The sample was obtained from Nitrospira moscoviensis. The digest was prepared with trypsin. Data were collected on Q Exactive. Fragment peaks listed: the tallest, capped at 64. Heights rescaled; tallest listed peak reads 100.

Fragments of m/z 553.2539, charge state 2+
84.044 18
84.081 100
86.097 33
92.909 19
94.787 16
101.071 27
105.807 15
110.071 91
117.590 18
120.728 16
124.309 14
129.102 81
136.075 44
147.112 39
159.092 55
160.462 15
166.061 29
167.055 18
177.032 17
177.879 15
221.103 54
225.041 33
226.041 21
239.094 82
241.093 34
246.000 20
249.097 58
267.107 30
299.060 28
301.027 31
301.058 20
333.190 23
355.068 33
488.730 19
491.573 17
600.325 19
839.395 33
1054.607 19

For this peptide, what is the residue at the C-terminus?
Lysine, written K.

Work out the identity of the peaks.
147.112  y1 +K
333.190  y2 +W
839.395  y7
488.730  y8^2+ +H
267.107  b2 +EH
129.102  y1-H2O
249.097  b2-H2O
84.044  imm. E-H2O
84.081  imm. K-NH3
101.071  imm. Q
110.071  imm. H
136.075  imm. Y
159.092  imm. W

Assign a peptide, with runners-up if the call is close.
EHGGTYQWK
Confidence: 0.99
Also possible: n/a

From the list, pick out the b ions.
b2.